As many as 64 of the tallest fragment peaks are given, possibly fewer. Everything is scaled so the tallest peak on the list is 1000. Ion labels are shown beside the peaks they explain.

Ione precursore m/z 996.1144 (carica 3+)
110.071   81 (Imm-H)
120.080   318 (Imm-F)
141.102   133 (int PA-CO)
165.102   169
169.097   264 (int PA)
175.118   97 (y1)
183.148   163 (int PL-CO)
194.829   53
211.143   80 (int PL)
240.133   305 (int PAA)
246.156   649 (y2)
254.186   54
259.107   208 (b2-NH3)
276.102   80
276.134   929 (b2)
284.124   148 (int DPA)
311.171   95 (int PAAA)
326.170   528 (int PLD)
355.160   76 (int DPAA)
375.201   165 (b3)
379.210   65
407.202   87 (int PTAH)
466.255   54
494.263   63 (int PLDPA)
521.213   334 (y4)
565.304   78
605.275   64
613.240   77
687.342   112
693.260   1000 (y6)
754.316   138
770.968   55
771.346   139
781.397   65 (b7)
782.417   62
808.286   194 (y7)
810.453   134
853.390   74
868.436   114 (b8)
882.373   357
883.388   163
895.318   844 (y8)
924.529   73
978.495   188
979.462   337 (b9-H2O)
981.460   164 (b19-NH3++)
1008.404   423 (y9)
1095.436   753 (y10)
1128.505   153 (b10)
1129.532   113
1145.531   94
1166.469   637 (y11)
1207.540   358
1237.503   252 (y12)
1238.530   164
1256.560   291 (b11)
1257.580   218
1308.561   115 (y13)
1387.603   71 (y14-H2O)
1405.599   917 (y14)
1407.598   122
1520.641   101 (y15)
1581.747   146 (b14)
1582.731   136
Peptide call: FQVPTAHSEMQPLDPAAASISDGDC(cam)DAR
Reliability: 99%
Monoisotopic mass: 2985.3233 Da
Explained intensity: 77%
Bonds covered: 19 of 27
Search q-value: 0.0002
Precursor neutral mass: 2985.321 Da
Residues the ladder does not order: F1-Q2, P4-H7, E9-M10, P12-L13, G23-D24, C25-D26

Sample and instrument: The peptides result from digestion with trypsin. These spectra were measured on Orbitrap Fusion Lumos.